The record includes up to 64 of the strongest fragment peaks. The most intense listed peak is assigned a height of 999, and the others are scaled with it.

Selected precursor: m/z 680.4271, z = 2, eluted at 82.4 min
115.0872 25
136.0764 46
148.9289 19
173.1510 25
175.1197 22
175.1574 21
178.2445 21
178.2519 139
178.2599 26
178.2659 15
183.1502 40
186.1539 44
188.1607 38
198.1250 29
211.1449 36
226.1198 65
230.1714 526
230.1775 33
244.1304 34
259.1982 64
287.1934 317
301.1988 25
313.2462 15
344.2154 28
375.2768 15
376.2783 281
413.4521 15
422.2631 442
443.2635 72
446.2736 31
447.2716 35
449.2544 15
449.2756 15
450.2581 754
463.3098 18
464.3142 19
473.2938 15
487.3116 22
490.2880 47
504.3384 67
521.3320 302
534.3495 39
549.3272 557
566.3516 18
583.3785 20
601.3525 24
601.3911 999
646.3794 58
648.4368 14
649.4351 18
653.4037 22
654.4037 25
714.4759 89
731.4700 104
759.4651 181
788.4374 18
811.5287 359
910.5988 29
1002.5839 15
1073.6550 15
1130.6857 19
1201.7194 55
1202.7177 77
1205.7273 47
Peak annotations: y1 (376.2783), y2 (504.3384), y3 (601.3911), y4 (714.4759), y5 (811.5287), y6 (910.5988), y7 (1073.6550), b1 (287.1934), b2 (450.2581), b3 (549.3272), b4 (646.3794), b5 (759.4651), y2-NH3 (487.3116), y3-H2O (583.3785), a1 (259.1982), a2 (422.2631), a3 (521.3320), a5 (731.4700), int PL-CO (183.1502), int PQ-CO (198.1250), int PL (211.1449), int PQ (226.1198), immonium Y (136.0764), intact tag (230.1714)
ID: (tmt)-GYVPLPQK(tmt)
Confidence: 0.99
Calculated monoisotopic mass: 1358.8328 Da | Intensity explained: 82% | Backbone bonds with an ion: 7 of 7 | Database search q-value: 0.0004 | Source protein: Carbamoyltransferase (Dhaf_3636, B8FQW6) | Location: 380-387 | Organism: Desulfitobacterium hafniense | Observed mass: 1358.840 Da | Order not shown by the fragments: none

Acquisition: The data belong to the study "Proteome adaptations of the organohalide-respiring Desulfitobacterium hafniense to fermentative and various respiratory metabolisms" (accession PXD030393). Sample species: Desulfitobacterium hafniense DCB-2. Recorded for this sample: strain: DCB-2; material: cells; extract: OFF-Gel peptide fraction; fraction: 12. Cleaved with trypsin. Fragmentation was carried out by HCD, with Orbitrap Fusion Lumos as the instrument.